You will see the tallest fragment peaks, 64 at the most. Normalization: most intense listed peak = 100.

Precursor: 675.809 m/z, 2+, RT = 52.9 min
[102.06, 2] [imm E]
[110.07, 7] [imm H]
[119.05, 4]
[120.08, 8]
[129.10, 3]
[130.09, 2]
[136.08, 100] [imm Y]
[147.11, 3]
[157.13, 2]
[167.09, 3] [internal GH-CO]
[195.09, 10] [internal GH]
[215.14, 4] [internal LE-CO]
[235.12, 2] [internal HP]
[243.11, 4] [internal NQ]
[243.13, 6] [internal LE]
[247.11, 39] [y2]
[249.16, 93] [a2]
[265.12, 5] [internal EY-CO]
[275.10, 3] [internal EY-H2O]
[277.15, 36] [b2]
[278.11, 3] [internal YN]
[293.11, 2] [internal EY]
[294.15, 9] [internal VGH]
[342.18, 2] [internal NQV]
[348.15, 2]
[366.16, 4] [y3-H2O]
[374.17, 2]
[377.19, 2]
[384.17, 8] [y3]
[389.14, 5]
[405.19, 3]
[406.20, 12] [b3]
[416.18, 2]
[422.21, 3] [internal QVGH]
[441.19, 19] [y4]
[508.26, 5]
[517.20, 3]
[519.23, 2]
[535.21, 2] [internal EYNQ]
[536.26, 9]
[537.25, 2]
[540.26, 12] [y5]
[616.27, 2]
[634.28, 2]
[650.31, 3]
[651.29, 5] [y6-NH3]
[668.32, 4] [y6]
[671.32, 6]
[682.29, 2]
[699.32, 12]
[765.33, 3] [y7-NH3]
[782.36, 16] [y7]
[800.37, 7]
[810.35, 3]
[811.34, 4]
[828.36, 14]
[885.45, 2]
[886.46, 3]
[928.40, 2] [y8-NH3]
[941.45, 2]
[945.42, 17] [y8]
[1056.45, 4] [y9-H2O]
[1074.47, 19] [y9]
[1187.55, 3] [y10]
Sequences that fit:
* YLEYNQVGHPM | 99%
Mods: none | Calculated mass: 1349.6074 Da | Matched intensity: 79% | Cleavages seen: 9 of 10 | Protein: Outer membrane protein (PBR_0332, D8DXY3) | Location: 823-833 | Specificity: one end was not made by the enzyme | Order not fixed by the main ion series: P10-M11

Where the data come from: Species: Segatella baroniae B14. The sample was digested using trypsin. The fragmentation method was HCD, and the measurements were made on Q Exactive HF.